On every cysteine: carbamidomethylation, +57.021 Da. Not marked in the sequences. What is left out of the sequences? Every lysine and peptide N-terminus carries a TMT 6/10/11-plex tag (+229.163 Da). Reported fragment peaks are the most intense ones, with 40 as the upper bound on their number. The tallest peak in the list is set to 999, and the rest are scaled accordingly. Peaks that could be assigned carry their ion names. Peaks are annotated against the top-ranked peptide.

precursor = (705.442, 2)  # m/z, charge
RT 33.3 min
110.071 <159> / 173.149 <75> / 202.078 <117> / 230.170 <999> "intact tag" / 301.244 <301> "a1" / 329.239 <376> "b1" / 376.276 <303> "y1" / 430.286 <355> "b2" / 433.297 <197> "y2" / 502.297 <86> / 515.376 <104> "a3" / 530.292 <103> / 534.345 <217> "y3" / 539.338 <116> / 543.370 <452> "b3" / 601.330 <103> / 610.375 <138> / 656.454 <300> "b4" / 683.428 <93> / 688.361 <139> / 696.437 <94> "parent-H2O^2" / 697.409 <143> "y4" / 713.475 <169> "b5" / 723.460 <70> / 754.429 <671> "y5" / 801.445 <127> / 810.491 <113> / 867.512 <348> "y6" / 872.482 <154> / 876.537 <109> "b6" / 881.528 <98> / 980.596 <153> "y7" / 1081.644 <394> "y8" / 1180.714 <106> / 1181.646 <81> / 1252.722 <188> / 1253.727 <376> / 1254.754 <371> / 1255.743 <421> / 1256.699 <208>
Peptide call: VTLIGYTGK (confidence 0.99)
Modifications: only the fixed ones; Elemental formula: C60[13C]8H114N12[15N]2O17; Observed mass: 1408.869 Da

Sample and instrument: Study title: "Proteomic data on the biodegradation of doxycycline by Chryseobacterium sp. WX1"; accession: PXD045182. The sample comes from Chryseobacterium sp. P567. enzyme=trypsin. For these measurements the instrument was Orbitrap Exploris 480 and fragmentation was done by HCD.